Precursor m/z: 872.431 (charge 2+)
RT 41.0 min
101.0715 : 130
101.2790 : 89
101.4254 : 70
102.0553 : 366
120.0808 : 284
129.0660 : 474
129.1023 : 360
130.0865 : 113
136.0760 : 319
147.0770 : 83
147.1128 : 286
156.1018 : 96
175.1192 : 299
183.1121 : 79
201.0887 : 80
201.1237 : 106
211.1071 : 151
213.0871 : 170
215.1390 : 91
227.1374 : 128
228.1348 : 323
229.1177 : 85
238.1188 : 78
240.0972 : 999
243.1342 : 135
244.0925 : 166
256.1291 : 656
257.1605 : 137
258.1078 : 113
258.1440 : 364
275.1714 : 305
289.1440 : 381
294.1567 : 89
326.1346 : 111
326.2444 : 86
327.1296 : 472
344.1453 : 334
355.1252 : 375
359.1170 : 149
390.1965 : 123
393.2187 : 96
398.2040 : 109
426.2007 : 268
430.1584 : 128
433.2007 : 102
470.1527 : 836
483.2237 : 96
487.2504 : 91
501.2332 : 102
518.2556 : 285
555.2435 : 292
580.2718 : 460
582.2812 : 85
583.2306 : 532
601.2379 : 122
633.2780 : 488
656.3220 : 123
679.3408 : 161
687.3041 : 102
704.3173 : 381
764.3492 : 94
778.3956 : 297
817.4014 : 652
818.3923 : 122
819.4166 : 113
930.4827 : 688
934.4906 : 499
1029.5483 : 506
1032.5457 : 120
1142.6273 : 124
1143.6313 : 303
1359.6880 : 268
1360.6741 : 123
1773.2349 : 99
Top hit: EQDDLLVLLADQDQK with an M+1 precursor
Estimated probability: 90%
Bond coverage: 11 of 14 | Protein match: General vesicular transport factor p115 (USO1, O60763) | Location: 905-919 | Organism: Homo sapiens
Fragment matches:
147.11  y1 +K
275.17  y2 +Q
390.20  y3 +D
518.26  y4 +Q
633.28  y5 +D
704.32  y6 +A
817.40  y7 +L
930.48  y8 +L
1029.55  y9 +V
1142.63  y10 +L
258.11  b2 +EQ
601.24  b5 +DDL
129.10  y1-H2O
130.09  y1-NH3
257.16  y2-H2O
258.14  y2-NH3
501.23  y4-NH3
687.30  y6-NH3
240.10  b2-H2O
355.13  b3-H2O
470.15  b4-H2O
583.23  b5-H2O
102.06  a1
201.12  internal DL-CO
229.12  internal DL
244.09  internal QD
326.24  internal LLV
344.15  internal DDL
359.12  internal QDD
101.07  Imm-Q
1143.63  y10+i

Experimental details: The sample was obtained from Homo sapiens. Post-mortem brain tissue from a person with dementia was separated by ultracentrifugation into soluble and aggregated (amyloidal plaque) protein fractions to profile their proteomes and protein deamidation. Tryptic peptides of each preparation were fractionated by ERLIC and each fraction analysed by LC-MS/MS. The proteins were cleaved with trypsin. The technique used to fragment the peptides was HCD.